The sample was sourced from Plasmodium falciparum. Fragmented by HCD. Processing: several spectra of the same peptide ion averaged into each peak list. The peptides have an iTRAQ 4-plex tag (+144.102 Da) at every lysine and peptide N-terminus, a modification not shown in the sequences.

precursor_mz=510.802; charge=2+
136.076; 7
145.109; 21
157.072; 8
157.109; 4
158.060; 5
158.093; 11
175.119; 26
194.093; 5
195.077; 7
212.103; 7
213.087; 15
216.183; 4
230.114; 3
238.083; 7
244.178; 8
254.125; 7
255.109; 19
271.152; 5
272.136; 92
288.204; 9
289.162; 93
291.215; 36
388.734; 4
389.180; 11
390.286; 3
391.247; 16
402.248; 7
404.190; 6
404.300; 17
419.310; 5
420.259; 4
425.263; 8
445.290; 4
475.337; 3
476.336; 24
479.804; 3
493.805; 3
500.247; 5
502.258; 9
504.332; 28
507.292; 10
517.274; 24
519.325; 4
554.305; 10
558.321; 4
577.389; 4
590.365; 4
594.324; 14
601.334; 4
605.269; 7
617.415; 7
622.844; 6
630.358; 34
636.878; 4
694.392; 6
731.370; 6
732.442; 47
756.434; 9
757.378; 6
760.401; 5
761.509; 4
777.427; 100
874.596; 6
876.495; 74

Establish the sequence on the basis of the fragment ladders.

The neutral mass of the precursor (m/z 510.802, 2+) is 1019.589 Da.

y ions, from the C-terminus, starting at water plus a proton (19.018):
y1 175.119: +156.101 = R
y2 289.162: +114.043 = N
y3 404.190: +115.028 = D
y4 517.274: +113.084 = L/I
y5 630.358: +113.084 = L/I
y6 777.427: +147.069 = F
How far from the last y ion to MH+? 243.17 = V with the terminal +144.10

With a proton (1.007) as the starting point, the b ladder from the N-terminus reads:
b1 244.178: +243.171 = V with the terminal +144.10
b2 391.247: +147.069 = F
b3 504.332: +113.085 = L/I
b4 617.415: +113.083 = L/I
b5 732.442: +115.027 = D
Difference between MH+ less water and the last b ion: 270.14 = a mass that would fit N + R

The match is VFIIDNR (calculated mass 1019.589 Da). Caveat: nothing in these steps tells L from I.

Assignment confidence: 0.99
Fragment assignments: y6 777.427, y2 289.162, y2-NH3 272.136, b5 732.442, y5 630.358, b3 504.332, y1 175.119, y4 517.274, a3 476.336, whole tag 145.109, b2 391.247, y1-NH3 158.093, b1 244.178, b4 617.415, y3 404.190, y4-NH3 500.247, y6-NH3 760.401, y2-H2O 271.152, y1-H2O 157.109, a1 216.183